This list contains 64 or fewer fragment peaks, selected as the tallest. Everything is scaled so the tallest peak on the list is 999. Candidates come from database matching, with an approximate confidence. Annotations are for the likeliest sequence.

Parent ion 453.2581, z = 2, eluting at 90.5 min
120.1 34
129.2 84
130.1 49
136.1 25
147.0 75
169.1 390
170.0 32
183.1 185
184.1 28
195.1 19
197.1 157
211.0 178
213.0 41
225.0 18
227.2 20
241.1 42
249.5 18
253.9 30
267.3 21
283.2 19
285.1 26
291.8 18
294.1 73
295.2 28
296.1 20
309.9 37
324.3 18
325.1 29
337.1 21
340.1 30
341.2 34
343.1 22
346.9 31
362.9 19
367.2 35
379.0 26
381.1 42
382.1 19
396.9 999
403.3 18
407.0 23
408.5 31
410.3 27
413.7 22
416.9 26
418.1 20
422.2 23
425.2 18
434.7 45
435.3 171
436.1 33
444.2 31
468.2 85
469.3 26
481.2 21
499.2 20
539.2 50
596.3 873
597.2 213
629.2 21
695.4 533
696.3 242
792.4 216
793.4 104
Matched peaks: y1 +K = 147.0, y2 +F = 294.1, y3 +S = 381.1, y4 +S = 468.2, y5 +A = 539.2, y6 +G = 596.3, y7 +V = 695.4, y8 +P = 792.4, y8++ = 396.9, b2 +LP = 211.0, b4 +VG = 367.2, a2 = 183.1, immonium F = 120.1, y4 isotope = 469.3, y6 isotope = 597.2, y7 isotope = 696.3, y8 isotope = 793.4
Assignment: LPVGASSFK
How sure: 0.99
Molecular formula: C42H68N10O12
Calculated monoisotopic mass: 904.5018 Da
Error: -0.2 ppm
Matched intensity: 67%
Protein's organism: Homo sapiens
Observed mass: 904.502 Da
Peptide ends: one end was not made by the enzyme

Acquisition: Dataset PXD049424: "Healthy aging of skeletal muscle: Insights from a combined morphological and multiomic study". Sample organism: Homo sapiens. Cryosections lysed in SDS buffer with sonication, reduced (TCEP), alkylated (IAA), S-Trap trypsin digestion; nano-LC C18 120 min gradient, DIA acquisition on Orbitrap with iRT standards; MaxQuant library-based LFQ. Sample conditions: material: skeletal muscle biopsy; clinical group: healthy (no neuromuscular disorder); extract: whole tissue protein lysate, tryptic digest. Proteins were cut into peptides with trypsin. Instrument: Orbitrap Fusion Lumos, HCD. Low-resolution MS/MS; allow 0.5 m/z on fragment masses.